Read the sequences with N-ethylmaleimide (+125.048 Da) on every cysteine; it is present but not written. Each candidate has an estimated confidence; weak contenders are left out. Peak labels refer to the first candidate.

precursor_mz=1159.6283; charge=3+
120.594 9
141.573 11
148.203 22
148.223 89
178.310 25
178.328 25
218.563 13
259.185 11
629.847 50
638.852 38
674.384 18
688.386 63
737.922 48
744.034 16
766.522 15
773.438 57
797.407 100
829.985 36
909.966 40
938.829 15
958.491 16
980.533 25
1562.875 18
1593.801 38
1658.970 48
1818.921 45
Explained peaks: y10 at 980.533 | y17 at 1593.801 | y17^2 at 797.407 | y19 +PQ at 1818.921 | y19^2 at 909.966 | b13^2 at 638.852 | b14^2 +V at 688.386 | b15^2 +V at 737.922 | b16^2 +A at 773.438 | b17 +L at 1658.970 | b17^2 at 829.985 | b13-18^2 at 629.847
Plausible peptides:
- RALPTPPTQAATAVVALPQPPSSASSPPSAPVSPTK (60%)
Precursor neutral mass: 3475.863 Da

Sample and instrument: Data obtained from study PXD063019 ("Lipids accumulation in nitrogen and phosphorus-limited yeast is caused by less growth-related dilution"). The study covers Yarrowia lipolytica and Rhodotorula toruloides. Experimental condition: strain: IFO0880; material: cells; method: label-free data-dependent acquisition, Orbitrap Fusion Lumos. The protein sample was treated with trypsin for digestion. The spectra were recorded with HCD fragmentation.